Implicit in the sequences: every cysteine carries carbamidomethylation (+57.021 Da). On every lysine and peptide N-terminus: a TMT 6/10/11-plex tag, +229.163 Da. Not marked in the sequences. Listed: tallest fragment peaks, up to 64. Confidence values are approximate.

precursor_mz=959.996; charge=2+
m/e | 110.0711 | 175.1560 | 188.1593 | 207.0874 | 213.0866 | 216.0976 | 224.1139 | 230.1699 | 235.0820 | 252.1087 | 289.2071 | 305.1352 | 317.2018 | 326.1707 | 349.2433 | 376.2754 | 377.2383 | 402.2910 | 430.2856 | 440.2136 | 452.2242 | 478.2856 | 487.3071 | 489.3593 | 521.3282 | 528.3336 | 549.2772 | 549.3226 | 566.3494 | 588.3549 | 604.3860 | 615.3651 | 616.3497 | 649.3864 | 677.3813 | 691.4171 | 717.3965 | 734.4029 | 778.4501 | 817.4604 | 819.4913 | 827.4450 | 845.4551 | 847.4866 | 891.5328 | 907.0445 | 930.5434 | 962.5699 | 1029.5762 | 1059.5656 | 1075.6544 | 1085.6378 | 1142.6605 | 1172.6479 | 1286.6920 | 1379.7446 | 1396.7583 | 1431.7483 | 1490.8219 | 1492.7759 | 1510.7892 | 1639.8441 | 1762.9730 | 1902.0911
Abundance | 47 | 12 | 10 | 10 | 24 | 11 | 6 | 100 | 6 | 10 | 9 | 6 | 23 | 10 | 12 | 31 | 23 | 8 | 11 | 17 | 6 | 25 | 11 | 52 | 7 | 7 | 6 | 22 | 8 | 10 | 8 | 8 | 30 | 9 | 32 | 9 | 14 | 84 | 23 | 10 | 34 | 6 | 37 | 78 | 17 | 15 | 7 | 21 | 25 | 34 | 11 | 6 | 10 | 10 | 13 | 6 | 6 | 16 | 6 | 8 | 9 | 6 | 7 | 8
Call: FTAQGLPDLNHSQVY (prob. 99%)
Elemental formula: C84[13C]4H132N21[15N]O26
Calculated mass: 1917.9788 Da
Intensity explained: 50%
Bonds covered: 10 of 14
Taxon: Mus musculus
Specificity: one end was not made by the enzyme
Residues whose order the peaks leave open: P7-D8, H11-S12, Q13-Y15
Interpreted peaks:
- whole tag, 230.17
- b5, 734.40
- b6, 847.49
- imm H, 110.07
- a6, 819.49
- b8, 1059.57
- b4, 677.38
- b2, 478.29
- b1, 377.24
- b3, 549.32
- PDLN internal, 440.21
- b10, 1286.69
- a1, 349.24
- LPD internal, 326.17
- b9, 1172.65
- b12, 1510.79
- a4, 649.39
- b12-H2O, 1492.78
- a3, 521.33
- LNHS internal, 452.22

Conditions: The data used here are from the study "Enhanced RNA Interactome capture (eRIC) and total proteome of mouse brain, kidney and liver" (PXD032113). The sample is from Mus musculus. Conditions of this sample: strain: C57BL/6J; genotype: wild type. Digest: trypsin. Measurements were performed with Orbitrap Fusion Lumos as the instrument.